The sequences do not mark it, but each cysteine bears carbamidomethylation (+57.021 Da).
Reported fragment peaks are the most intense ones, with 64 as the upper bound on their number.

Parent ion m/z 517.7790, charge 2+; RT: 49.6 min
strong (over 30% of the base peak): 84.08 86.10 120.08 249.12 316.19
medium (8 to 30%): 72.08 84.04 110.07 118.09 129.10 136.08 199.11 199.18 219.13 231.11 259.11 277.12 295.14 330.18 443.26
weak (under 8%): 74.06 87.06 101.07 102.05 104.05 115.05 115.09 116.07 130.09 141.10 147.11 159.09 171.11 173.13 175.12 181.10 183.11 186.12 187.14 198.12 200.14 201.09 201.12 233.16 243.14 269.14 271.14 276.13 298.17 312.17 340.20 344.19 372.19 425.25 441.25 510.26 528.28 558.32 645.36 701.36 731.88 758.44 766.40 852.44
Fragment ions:
ion	m/z
imm(V)	72.08
imm(T)	74.06
imm(E-H2O)	84.04
imm(L/I)	86.10
a1	102.05
y1	118.09
imm(F)	120.08
internal PT-CO	171.11
internal PT-H2O	181.10
internal PT	199.11
y2-H2O	201.12
y2	219.13
a2	249.12
b2-H2O	259.11
b2	277.12
y3-H2O	298.17
y3	316.19
internal SK[GG]	330.18
internal K[GG]P	340.20
b3-H2O	372.19
internal LSK[GG]-H2O	425.25
internal LSK[GG]	443.26
internal SK[GG]PT	528.28
y4	558.32
y5	645.36
b5-H2O	701.36
y6	758.44
Likeliest peptide: EFLSK[GG]PTV, 0.99
Formula: C47H75N11O15
Monoisotopic mass: 1033.5444 Da
Intensity explained: 66%
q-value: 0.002
Taxon: Mus musculus
Observed mass: 1033.543 Da

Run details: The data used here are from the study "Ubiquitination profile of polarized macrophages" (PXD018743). The sample originates from Mus musculus. Sample conditions: material: macrophages; treatment: lipopolysaccharide; extract: K-ε-GG ubiquitin remnant peptide enrichment. The enzyme used for digestion was trypsin. Acquisition: HCD on Q Exactive.